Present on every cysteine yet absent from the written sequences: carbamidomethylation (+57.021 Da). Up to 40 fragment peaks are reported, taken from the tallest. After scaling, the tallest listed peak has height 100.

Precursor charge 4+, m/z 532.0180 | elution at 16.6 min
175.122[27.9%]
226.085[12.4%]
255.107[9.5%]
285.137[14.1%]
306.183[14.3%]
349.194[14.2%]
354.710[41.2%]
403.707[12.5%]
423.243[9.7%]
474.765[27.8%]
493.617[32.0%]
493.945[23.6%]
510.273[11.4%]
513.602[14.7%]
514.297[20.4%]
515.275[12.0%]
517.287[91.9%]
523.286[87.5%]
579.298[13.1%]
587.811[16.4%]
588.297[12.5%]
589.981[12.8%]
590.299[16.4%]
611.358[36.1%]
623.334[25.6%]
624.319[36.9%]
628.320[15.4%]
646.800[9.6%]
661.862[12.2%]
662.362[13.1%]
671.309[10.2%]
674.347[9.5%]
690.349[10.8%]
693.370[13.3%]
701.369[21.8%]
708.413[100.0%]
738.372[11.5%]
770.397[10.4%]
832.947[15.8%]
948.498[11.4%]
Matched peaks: 175.12 = y1, 226.09 = b2-17, 306.18 = y5(2+), 354.71 = y6(2+), 423.24 = y7(2+), 513.60 = y15(3+), 514.30 = y4, 579.30 = y11-17(2+), 587.81 = y11(2+), 589.98 = y17(3+), 611.36 = y5, 623.33 = y12(2+), 628.32 = y18(3+), 701.37 = y14(2+), 708.41 = y6
Putative IDs:
#1 NQDTQHGVANGASHPPPLER | probable
Elemental formula: C88H137N31O31
Error: +15.6 ppm
Explained intensity: 42%
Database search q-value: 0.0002
Organism: Homo sapiens
Measured neutral mass: 2124.043 Da
Order not shown by the fragments: N1-Q2, T4-Q5, G7-V8, N10-S13, P17-E19

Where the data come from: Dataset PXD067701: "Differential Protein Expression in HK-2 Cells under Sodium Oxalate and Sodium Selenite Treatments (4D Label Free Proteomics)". Species sampled: Homo sapiens. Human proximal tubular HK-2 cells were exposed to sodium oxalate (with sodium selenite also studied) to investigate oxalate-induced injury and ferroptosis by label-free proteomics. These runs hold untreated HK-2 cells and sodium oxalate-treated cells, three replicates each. Conditions of this sample: strain: HK-2; material: cells. The enzyme used for digestion was trypsin. Instrument: Q Exactive, HCD.